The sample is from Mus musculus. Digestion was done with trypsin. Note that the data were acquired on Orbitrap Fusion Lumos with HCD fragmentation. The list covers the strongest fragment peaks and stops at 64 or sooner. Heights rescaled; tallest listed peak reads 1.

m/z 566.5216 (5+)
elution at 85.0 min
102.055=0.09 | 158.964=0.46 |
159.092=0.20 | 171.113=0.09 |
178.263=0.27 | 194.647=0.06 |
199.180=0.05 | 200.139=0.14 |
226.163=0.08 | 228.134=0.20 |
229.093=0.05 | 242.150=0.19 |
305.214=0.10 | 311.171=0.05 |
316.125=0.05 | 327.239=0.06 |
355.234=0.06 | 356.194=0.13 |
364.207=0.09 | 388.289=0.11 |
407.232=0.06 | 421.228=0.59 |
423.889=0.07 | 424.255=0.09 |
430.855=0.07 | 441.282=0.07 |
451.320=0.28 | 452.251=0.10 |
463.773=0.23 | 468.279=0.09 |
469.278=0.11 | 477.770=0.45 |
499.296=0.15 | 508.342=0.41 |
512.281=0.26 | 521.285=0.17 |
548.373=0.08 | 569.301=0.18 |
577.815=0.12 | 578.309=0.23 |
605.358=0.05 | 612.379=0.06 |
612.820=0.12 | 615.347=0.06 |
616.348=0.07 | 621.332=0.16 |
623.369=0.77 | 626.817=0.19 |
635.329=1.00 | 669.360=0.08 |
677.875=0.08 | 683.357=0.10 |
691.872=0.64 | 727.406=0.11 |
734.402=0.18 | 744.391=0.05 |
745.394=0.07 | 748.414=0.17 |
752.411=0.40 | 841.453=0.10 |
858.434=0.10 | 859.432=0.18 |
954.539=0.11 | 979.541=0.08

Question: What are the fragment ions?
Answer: immonium E = 102.055, int. IG = 171.113, int. NI-CO = 200.139, y1 2+ = 226.163, int. NI = 228.134, int. NN = 229.093, int. IGA = 242.150, intact tag = 305.214, int. SNN = 316.125, int. LIGA = 355.234, int. GAIN = 356.194, b4 2+ = 364.207, b5 2+ = 421.228, y1 = 451.320, b6 2+ = 477.770, b2 = 499.296, y2 = 508.342, b7-H2O 2+ = 512.281, b7 2+ = 521.285, b8-H2O 2+ = 569.301, b8 2+ = 578.309, y3-H2O = 605.358, b3 = 612.379, y3 = 623.369, b9-NH3 2+ = 626.817, b9 2+ = 635.329, b10-NH3 2+ = 683.357, b10 2+ = 691.872, b4 = 727.406, y4-H2O = 734.402, b11 2+ = 748.414, y4 = 752.411, b5 = 841.453, b6 = 954.539, y6 = 979.541

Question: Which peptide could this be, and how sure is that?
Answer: [TMTpro]-GHLDNISNNLLIGAINIEN[Deamidated]GK[TMTpro]
Reliability: secure, 99%

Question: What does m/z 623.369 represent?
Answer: You are looking at y3 at m/z 623.369, which corresponds to the last 3 residues (NGK), charge 1+.

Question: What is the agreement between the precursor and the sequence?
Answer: Since the calculated m/z is 566.5211, the error works out to +1.0 ppm.